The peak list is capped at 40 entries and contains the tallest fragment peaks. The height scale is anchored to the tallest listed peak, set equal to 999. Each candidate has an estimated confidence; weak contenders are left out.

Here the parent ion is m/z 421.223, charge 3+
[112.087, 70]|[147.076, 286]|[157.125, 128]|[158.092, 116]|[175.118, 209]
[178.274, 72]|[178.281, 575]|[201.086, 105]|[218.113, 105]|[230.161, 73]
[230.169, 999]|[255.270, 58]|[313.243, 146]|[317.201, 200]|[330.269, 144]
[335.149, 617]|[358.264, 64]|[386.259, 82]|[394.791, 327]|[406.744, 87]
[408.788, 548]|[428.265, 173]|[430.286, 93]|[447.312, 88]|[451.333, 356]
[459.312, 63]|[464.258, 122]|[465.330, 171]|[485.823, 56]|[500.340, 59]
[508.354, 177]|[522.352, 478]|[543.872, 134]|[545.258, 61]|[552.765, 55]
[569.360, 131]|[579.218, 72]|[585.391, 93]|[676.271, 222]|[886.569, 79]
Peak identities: 175.118 [y1], 335.149 [y2], 579.218 [y4], 676.271 [y5], 317.201 [b1], 430.286 [b2], 406.744 [b5^2+], 464.258 [b6^2+], 158.092 [y1-17], 569.360 [b3-17], 112.087 [imm R-17], 230.169 [cleaved tag]
Candidate: [TMT6plex]-SLRPEDC[Carbamidomethyl]R
Estimated confidence: 0.99
Also possible: -
Chemical formula: C48[13C]4H89N16[15N]O17S | Explained intensity: 38% | Precursor neutral mass: 1260.647 Da | Cleavage: one end was not made by the enzyme | Residues the ladder does not order: none

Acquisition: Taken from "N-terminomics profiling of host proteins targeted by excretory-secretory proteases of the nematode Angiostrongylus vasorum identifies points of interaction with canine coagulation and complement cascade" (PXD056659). The study covers Canis lupus familiaris and Angiostrongylus vasorum. Recorded for this sample: material: plasma (citrate); health: healthy; tmt channels: Angiostrongylus vasorum ESP-treated and PBS control, 5 dogs each; extract: post-polymer N-terminal peptides (TAILS). Protease used: trypsin. MS2 spectra: HCD, acquired on Orbitrap Fusion Lumos.